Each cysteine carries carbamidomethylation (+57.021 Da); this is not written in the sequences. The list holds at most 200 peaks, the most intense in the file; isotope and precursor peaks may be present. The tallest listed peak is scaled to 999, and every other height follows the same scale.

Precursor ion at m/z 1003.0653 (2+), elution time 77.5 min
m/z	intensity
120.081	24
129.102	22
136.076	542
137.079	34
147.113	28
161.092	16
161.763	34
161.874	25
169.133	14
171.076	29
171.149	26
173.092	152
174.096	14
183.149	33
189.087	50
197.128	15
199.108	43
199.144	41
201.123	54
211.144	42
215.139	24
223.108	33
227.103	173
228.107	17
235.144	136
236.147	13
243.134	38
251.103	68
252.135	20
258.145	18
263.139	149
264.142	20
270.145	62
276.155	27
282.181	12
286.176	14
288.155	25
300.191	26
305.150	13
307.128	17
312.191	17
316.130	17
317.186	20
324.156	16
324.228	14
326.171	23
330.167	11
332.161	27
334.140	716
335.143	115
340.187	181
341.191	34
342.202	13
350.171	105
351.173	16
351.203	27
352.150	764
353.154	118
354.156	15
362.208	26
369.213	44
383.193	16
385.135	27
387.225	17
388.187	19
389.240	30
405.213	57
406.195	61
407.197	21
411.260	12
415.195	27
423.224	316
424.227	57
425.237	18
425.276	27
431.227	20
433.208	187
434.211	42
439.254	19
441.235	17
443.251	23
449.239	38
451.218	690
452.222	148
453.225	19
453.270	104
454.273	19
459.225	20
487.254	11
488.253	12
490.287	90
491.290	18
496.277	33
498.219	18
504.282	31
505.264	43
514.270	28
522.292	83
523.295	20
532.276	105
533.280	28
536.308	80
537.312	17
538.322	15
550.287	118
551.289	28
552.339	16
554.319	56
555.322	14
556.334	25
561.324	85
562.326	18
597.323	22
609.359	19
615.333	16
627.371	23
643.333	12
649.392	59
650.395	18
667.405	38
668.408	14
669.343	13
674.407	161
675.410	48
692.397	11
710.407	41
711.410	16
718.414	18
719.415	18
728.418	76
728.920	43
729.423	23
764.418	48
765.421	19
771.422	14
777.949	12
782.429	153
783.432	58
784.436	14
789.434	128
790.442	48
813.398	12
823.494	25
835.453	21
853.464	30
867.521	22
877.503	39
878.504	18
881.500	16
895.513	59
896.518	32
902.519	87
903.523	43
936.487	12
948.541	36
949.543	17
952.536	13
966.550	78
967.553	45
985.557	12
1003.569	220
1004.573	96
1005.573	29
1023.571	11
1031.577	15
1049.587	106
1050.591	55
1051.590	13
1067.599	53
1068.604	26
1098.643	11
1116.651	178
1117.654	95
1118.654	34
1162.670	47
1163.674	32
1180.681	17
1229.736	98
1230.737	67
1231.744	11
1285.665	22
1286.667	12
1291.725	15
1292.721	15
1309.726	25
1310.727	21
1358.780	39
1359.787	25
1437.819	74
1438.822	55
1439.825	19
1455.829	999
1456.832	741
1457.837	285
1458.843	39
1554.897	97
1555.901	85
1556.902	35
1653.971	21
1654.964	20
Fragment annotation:
147.113	y_1
276.155	y_2
389.240	y_3
490.287	y_4
561.324	y_5
674.407	y_6
789.434	y_7
902.519	y_8
1116.651	y_10
1229.736	y_11
1358.780	y_12
1455.829	y_13
728.418	y_13^2
1554.897	y_14
777.949	y_14^2
1653.971	y_15
952.536	y_17^2
189.087	b_2
352.150	b_3
451.218	b_4
550.287	b_5
129.102	y_1-18
258.145	y_2-18
771.422	y_7-18
985.557	y_9-18
1098.643	y_10-18
1437.819	y_13-18
719.415	y_13-18^2
171.076	b_2-18
334.140	b_3-18
433.208	b_4-18
532.276	b_5-18
161.092	a_2
324.156	a_3
423.224	a_4
522.292	a_5
169.133	internal VP-28
171.149	internal VV-28
173.092	internal AT
197.128	internal VP
199.108	internal PE-28
199.144	internal VV
215.139	internal LT
223.108	internal SY-28
227.103	internal PE
235.144	internal YV-28
243.134	internal EI
251.103	internal SY
263.139	internal YV
286.176	internal LAT
326.171	internal VPE
330.167	internal TLD
332.161	internal SYV-18
340.187	internal PEI
342.202	internal LDL
350.171	internal SYV
362.208	internal YVV
425.237	internal VVPE
439.254	internal VPEI
443.251	internal LTLD
449.239	internal SYVV
453.270	internal PEIL
554.319	internal PEILT
667.405	internal PEILTL
136.076	imm. Y
137.079	imm. Y iso1
174.096	internal AT iso1
228.107	internal PE iso1
236.147	internal YV-28 iso1
264.142	internal YV iso1
335.143	b_3-18 iso1
341.191	internal PEI iso1
351.173	internal SYV iso1
353.154	b_3 iso1
354.156	b_3 iso2
424.227	a_4 iso1
434.211	b_4-18 iso1
452.222	b_4 iso1
453.225	b_4 iso2
454.273	internal PEIL iso1
491.290	y_4 iso1
523.295	a_5 iso1
533.280	b_5-18 iso1
551.289	b_5 iso1
555.322	internal PEILT iso1
562.326	y_5 iso1
668.408	internal PEILTL iso1
675.410	y_6 iso1
728.920	y_13^2 iso1
729.423	y_13^2 iso2
790.442	y_7 iso1
903.523	y_8 iso1
1117.654	y_10 iso1
1118.654	y_10 iso2
1230.737	y_11 iso1
1231.744	y_11 iso2
1359.787	y_12 iso1
1438.822	y_13-18 iso1
1439.825	y_13-18 iso2
1456.832	y_13 iso1
1457.837	y_13 iso2
1458.843	y_13 iso3
1555.901	y_14 iso1
1556.902	y_14 iso2
1654.964	y_15 iso1
Leading candidate: TSYVVPEILTLDLATLEK, 0.90
Modified residues: none; Theoretical neutral mass: 2004.1031 Da; Mass error: +6.5 ppm; Explained intensity: 77%

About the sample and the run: Protease for the digest: trypsin. The instrument was Orbitrap Exploris 480, and the fragmentation method was HCD.